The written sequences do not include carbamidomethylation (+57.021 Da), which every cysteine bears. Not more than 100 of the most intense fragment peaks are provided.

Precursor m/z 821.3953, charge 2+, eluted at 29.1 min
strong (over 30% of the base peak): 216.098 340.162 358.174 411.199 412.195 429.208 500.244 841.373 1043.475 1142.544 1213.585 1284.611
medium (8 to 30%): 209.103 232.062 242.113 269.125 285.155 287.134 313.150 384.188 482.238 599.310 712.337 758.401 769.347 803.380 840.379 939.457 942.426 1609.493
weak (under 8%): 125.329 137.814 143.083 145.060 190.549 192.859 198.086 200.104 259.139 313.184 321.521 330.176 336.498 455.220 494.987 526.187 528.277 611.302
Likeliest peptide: SGAAAAAVTTETAQHAQG - near certain
PTMs: none
Theoretical neutral mass: 1640.7754 Da
Precursor mass error: +0.4 ppm
Explained intensity: 80%
Order not shown by the fragments: S1-G2, T12-Q14, H15-G18
Annotation:
1043.475 y(10)
1142.544 y(11)
429.208 b(6)
500.244 b(7)
1213.585 y(12)
411.199 b(6)-18
358.174 b(5)
1284.611 y(13)
340.162 b(5)-18
412.195 y(4)
216.098 b(3)
841.373 y(8)
942.426 y(9)
482.238 b(7)-18
599.310 b(8)
287.134 b(4)
712.337 y(7)
269.125 b(4)-18
209.103 int HA
285.155 int AAAA
259.139 a(4)
330.176 a(5)
313.184 int AAAV
198.086 b(3)-18
145.060 b(2)
200.104 int AQ
143.083 int AA

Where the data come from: Sample from Homo sapiens. Fragmented using HCD.